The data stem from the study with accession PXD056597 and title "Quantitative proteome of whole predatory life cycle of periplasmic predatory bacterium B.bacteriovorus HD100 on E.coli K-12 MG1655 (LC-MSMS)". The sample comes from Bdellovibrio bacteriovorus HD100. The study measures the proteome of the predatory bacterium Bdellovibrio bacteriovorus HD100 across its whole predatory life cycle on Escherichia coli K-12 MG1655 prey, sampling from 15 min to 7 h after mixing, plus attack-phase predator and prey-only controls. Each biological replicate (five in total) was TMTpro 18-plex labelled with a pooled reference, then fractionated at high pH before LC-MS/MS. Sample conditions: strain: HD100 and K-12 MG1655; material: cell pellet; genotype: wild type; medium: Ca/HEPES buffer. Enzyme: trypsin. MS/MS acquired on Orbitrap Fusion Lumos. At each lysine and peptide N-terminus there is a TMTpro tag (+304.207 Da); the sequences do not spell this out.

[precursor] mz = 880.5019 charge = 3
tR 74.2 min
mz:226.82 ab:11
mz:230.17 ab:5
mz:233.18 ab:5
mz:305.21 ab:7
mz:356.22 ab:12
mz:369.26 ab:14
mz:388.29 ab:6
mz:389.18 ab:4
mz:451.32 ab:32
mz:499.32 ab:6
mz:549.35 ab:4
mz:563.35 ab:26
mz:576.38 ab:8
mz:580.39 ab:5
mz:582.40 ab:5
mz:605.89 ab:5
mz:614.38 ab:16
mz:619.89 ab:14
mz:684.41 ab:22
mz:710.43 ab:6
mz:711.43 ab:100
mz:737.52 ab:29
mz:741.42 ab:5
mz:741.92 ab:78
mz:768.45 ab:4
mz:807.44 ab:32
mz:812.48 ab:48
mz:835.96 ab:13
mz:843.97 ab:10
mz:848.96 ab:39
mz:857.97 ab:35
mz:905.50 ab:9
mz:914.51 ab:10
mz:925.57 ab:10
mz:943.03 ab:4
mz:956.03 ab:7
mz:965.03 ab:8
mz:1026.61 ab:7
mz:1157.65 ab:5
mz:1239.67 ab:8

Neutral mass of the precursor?
2638.484 Da [(m/z − 1.00728) × 3].

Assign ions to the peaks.
451.32 is y1 +K, 614.38 is y2 +Y, 711.43 is y3 +P, 356.22 is y3 2+, 812.48 is y4 +T, 925.57 is y5 +I, 1026.61 is y6 +T, 1157.65 is y7 +M, 737.52 is b1 +K, 369.26 is b1 2+, 499.32 is b3 2+ +PY, 563.35 is b4 2+ +Q, 619.89 is b5 2+ +L, 684.41 is b6 2+ +E, 741.92 is b7 2+ +D, 807.44 is b8 2+ +M, 857.97 is b9 2+ +T, 914.51 is b10 2+ +I, 965.03 is b11 2+ +T, 848.96 is b9-H2O 2+, 905.50 is b10-H2O 2+, 956.03 is b11-H2O 2+, 389.18 is internal PYQ, 305.21 is tag ion

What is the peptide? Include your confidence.
1. KPYQLEDMTITPYK (prob. 99%)

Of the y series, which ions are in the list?
y1, y2, y3, y4, y5, y6 and y7.

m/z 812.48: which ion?
Ion: y4. m/z: 812.48. Corresponds to the last 4 residues (TPYK), charge 1+.

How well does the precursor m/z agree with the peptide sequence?
The theoretical value, m/z 880.5027, yields a relative error of -0.9 ppm.